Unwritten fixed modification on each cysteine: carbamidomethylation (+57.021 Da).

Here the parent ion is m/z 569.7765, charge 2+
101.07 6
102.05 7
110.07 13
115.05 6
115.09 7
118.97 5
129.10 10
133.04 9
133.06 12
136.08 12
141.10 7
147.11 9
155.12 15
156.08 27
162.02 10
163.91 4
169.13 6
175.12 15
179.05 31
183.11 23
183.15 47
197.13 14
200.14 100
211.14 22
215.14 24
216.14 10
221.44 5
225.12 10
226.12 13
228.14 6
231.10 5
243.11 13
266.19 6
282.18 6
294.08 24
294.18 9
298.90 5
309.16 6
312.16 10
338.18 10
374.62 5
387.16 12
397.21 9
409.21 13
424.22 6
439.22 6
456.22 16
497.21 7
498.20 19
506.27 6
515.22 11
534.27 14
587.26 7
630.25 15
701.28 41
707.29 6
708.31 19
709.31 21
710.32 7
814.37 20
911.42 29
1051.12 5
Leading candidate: NLPLADQGSSH - 99%
Modified residues: none | Monoisotopic mass: 1137.5415 Da | Cleavages seen: 8 of 10 | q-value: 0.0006 | Neutral mass: 1137.538 Da
Assigned peaks:
200.14: a2
701.28: y7
911.42: y9
156.08: y1
814.37: y8
498.20: y5-NH3
456.22: y9++
630.25: y6
110.07: imm H
243.11: y2
387.16: y4
515.22: y5
497.21: y5-H2O
228.14: b2
101.07: imm Q
282.18: int(PLA)

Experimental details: Proteolysis: trypsin. Fragmentation: HCD; instrument: Orbitrap Exploris 240.